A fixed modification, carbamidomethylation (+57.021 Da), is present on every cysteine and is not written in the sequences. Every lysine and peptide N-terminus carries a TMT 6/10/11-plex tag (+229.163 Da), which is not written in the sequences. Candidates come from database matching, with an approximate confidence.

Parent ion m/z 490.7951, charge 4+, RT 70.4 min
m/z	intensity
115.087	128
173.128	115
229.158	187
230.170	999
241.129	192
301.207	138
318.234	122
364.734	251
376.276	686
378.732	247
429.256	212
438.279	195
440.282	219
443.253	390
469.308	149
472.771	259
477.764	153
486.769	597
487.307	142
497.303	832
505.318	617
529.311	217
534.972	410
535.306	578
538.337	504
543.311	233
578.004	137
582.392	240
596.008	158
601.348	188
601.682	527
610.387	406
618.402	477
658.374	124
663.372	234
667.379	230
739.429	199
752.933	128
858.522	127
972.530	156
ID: ARGLEESITRLEK
Assignment confidence: near certain
Other possibilities: -
Modifications: only the fixed ones | Molecular formula: C79[13C]8H152N22[15N]2O26 | Mass error: -0.3 ppm | Share of listed intensity explained: 67% | Protein match: Paralemmin-1 (Palm, Q9Z0P4) | Location: 81-93 | Observed mass: 1959.151 Da | Residues the ladder does not order: G3-L4, T9-R10
Fragment assignments: 229.158 -> b2²⁺; 230.170 -> cleaved tag; 301.207 -> b1; 376.276 -> y1; 378.732 -> b5²⁺; 438.279 -> y5²⁺; 440.282 -> b2-NH3; 443.253 -> b6²⁺; 477.764 -> b7-H2O²⁺; 486.769 -> b7²⁺; 487.307 -> y2-H2O; 497.303 -> b3-NH3; 505.318 -> y2; 538.337 -> y7²⁺; 543.311 -> b8²⁺; 610.387 -> b4-NH3; 618.402 -> y3; 658.374 -> y9-H2O²⁺; 663.372 -> b10-NH3²⁺; 667.379 -> y9²⁺; 739.429 -> b5-NH3; 858.522 -> y5-NH3; 972.530 -> b7

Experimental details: The sample is from Mus musculus. Experimental condition: strain: C57BL/6J background; material: hippocampus; time: postnatal day 20; extract: total proteome (phospho-enrichment flow-through), high-pH reversed-phase fraction; tmt mix: 5 control and 5 Ndr1/2 double knockout hippocampi; fraction: high-pH fraction 4. Proteolysis: trypsin. How were the spectra acquired? On Orbitrap Eclipse, using HCD.